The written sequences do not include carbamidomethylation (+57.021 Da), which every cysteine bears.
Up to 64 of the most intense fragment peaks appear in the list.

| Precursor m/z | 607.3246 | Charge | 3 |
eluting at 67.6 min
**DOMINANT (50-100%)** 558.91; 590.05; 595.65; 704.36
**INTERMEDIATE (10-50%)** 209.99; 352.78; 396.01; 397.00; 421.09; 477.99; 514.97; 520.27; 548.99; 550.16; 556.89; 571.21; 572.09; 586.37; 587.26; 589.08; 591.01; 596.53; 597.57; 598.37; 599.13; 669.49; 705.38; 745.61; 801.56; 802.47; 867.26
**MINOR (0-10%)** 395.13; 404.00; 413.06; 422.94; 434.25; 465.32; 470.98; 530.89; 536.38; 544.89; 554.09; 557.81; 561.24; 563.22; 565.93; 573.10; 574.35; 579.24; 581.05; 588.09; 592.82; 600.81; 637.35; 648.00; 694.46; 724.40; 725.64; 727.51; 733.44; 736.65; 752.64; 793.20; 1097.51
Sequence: QAVALLQDNYPEFIAK [strong]
Modified residues: none
Matched intensity: 25%
Bonds covered: 5 of 15
Neutral mass: 1818.952 Da
Interpreted peaks:
704.36: y6
558.91: b10(2+)
598.37: b11-18(2+)
745.61: b13(2+)
352.78: y6(2+)
548.99: y9(2+)
705.38: y6 M+1
867.26: y7
669.49: y11(2+)
465.32: b5-18
579.24: b6-17
434.25: y7(2+)
724.40: b7

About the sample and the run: The peptides result from digestion with trypsin. The data were collected using CID fragmentation. Fragments were measured at unit resolution, so match them within 0.5 m/z.